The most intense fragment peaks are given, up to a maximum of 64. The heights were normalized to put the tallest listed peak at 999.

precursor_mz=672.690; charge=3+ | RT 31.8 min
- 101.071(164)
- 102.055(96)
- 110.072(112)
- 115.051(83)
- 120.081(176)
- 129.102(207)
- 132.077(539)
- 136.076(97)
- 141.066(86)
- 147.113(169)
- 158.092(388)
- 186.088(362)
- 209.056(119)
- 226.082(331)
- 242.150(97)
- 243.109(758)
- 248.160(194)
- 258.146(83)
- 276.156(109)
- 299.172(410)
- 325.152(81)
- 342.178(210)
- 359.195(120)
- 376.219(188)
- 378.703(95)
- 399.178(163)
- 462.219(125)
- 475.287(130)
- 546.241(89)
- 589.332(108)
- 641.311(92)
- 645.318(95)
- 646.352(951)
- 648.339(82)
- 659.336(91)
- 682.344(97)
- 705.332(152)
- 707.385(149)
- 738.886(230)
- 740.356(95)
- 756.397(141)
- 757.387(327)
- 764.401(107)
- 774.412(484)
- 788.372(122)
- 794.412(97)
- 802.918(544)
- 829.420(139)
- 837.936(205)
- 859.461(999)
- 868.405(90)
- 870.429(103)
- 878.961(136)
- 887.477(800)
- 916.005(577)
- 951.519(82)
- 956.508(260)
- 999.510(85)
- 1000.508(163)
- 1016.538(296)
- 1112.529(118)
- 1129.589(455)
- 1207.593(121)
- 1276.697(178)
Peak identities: 101.07: Q immonium, 102.06: E immonium, 110.07: H immonium, 120.08: F immonium, 129.10: y1-18, 147.11: y1, 158.09: internal QG-28, 186.09: internal QG, 226.08: b2-17, 242.15: internal LQ, 243.11: b2, 248.16: y2, 299.17: internal LQG, 325.15: b3-17, 342.18: b3, 359.20: y3-17, 376.22: y3, 378.70: y7-18^2, 399.18: internal FNH, 475.29: y4, 589.33: y5, 646.35: y6, 707.39: y12^2, 740.36: b6, 756.40: y7-18, 757.39: y7-17, 764.40: y13^2, 774.41: y7, 829.42: y14-17^2, 837.94: y14^2, 878.96: y15-17^2, 999.51: y9-17, 1000.51: b8, 1016.54: y9, 1112.53: b9-17, 1276.70: y11
Shortlist:
* NQVFNHFLELQGNVQTK	fairly confident, 90%
PTMs: none; Molecular formula: C90H138N26O27; Theoretical neutral mass: 2015.0225 Da; Intensity explained: 56%; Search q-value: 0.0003; From protein: Efflux transporter, RND family, MFP subunit (Celly_1679, F0RAU7); Species: Cellulophaga lytica; Observed mass: 2015.048 Da; Residues whose order the peaks leave open: N1-Q2, F7-L8, E9-L10

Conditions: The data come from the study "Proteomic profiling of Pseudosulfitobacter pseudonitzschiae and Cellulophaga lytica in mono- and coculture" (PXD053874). Species listed for the study: Cellulophaga lytica and Pseudosulfitobacter pseudonitzschiae. Recorded for this sample: material: cells from agar colonies; medium: RMAR agar (1.2% agar). Digestion protease: trypsin. Fragmentation by HCD; spectra measured on Orbitrap Exploris 480.